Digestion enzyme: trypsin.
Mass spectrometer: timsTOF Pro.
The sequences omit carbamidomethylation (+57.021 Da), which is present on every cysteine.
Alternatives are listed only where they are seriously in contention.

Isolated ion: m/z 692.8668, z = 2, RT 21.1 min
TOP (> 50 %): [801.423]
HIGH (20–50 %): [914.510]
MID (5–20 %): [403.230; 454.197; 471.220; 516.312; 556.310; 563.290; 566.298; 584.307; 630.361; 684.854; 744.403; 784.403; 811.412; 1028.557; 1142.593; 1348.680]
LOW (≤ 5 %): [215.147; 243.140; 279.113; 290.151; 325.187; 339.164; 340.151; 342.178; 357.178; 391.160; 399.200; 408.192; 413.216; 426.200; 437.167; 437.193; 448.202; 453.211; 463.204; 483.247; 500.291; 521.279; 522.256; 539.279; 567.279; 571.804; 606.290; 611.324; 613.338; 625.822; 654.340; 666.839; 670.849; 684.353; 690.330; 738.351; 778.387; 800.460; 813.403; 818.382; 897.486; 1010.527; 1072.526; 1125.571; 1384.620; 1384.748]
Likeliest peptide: EINNLGNNILDR
Match confidence: secure, 99%
Lower-ranked matches: nothing close
Modified residues: none | Error: +6.1 ppm | Intensity explained: 76% | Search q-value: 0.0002 | Observed mass: 1383.719 Da | Residues whose order the peaks leave open: E1-I2, D11-R12
Fragment assignments: 290.151 [y2], 339.164 [b3-H2O], 340.151 [b3-NH3], 342.178 [int INN], 357.178 [b3], 399.200 [int NNLG], 403.230 [y3], 453.211 [b4-H2O], 454.197 [b4-NH3], 471.220 [b4], 516.312 [y4], 556.310 [a5], 563.290 [y10-NH3²⁺], 566.298 [b5-H2O], 567.279 [b5-NH3], 571.804 [y10²⁺], 584.307 [b5], 613.338 [y5-NH3], 630.361 [y5], 684.353 [precursor-NH3²⁺], 684.854 [precursor-NH3²⁺ iso1], 738.351 [b7-NH3], 744.403 [y6], 784.403 [y7-NH3], 801.423 [y7], 897.486 [y8-NH3], 914.510 [y8], 1010.527 [y9-H2O], 1028.557 [y9], 1125.571 [y10-NH3], 1142.593 [y10]